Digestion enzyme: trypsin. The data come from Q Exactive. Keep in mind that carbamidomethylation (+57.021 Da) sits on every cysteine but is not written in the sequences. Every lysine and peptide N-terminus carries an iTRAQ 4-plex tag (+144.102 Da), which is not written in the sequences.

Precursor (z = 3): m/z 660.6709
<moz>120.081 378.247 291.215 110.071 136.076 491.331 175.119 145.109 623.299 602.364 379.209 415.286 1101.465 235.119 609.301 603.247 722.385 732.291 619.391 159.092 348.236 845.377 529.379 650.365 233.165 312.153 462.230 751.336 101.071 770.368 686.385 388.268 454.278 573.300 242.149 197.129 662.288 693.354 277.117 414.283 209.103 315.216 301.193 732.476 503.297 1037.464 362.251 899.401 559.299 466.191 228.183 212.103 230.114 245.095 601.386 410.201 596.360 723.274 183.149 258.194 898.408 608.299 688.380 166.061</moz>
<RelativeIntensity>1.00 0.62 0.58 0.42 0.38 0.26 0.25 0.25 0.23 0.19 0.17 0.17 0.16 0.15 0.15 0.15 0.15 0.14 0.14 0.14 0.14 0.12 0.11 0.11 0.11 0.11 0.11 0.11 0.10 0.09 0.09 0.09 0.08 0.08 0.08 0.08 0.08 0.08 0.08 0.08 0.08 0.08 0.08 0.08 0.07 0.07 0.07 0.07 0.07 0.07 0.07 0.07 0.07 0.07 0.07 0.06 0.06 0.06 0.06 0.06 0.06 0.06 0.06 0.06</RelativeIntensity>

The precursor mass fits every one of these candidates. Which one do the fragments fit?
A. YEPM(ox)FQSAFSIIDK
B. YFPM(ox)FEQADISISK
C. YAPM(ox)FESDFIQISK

C. Totals of matched b and y ions: 2 for A, 4 for B and 10 for C.

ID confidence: 99%
Peak annotations: imm. F 120.08, y2 378.25, y1 291.22, imm. Y 136.08, y3 491.33, whole tag 145.11, b4 623.30, y4-NH3 602.36, b2 379.21, b8 1101.47, y4 619.39, imm. Q 101.07, b5 770.37, int IQ 242.15, int FE 277.12, y4-H2O²⁺ 301.19, y5 732.48, b8-CH4SO 1037.46, b6 899.40, b4-CH4SO 559.30, int PM(ox) 245.10, y4-H2O 601.39